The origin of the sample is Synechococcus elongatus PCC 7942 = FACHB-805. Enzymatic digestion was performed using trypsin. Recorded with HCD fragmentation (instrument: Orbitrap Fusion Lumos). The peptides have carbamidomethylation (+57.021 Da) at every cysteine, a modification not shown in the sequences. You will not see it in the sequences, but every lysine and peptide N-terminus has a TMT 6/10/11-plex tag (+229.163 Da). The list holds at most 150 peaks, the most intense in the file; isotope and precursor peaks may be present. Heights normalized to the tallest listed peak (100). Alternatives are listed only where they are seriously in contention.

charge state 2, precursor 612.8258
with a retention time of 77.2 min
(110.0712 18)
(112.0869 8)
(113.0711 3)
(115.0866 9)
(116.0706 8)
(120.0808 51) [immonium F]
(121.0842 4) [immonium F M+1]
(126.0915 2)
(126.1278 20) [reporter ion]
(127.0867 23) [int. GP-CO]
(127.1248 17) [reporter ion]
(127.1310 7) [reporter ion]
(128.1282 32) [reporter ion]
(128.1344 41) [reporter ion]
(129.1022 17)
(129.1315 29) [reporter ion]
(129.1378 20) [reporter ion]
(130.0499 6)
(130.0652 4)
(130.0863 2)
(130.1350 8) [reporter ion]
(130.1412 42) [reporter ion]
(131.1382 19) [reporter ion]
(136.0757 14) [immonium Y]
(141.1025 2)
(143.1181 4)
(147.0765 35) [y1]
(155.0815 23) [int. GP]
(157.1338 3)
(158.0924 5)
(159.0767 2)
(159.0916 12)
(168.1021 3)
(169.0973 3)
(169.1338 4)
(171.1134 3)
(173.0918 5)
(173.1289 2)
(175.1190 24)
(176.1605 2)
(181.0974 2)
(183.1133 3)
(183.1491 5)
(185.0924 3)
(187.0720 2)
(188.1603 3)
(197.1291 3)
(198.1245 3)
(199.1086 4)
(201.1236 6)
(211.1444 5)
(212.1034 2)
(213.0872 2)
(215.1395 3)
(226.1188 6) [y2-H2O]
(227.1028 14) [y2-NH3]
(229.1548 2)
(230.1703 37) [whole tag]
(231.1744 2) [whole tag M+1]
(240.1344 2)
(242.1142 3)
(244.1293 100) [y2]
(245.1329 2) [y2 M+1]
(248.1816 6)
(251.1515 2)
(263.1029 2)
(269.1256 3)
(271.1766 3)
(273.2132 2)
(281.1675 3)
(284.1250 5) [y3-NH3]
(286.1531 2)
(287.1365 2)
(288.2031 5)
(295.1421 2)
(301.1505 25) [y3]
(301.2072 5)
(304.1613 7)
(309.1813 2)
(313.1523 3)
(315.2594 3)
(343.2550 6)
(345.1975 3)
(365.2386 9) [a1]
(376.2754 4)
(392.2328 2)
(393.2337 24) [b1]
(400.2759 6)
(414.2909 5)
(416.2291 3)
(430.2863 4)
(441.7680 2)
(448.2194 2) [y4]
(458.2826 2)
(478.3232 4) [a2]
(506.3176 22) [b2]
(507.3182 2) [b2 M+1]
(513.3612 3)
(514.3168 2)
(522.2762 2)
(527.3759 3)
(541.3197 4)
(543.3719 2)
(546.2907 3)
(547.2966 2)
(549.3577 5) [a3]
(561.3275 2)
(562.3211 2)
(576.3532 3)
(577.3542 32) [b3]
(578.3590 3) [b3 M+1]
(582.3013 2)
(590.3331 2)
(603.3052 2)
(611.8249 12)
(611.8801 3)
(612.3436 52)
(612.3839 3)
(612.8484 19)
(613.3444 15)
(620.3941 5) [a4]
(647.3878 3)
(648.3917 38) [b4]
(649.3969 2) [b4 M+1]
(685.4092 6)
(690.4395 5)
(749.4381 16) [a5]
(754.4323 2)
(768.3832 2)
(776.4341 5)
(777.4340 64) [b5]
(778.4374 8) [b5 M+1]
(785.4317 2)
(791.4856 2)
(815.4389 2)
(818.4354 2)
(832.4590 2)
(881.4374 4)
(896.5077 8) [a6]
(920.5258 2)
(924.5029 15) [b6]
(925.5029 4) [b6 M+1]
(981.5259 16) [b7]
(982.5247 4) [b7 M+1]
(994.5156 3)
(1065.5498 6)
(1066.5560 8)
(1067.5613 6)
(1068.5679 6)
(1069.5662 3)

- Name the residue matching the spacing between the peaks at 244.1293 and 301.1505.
  The interval measures 57.0212 and matches glycine (G), residue mass 57.0215.

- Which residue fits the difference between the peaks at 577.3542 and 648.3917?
  Gap 71.0375: alanine (A), residue mass 71.0371.

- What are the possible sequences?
  YLAAEFGPQ (99%)

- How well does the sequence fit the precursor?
  Taking 612.8267 as the calculated m/z, the error equals -1.5 ppm.

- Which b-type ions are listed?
  b1, b2, b3, b4, b5, b6 and b7.

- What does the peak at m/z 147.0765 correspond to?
  What appears at m/z 147.0765 is y1, namely the last residue (Q), charge 1+.

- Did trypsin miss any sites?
  None were missed.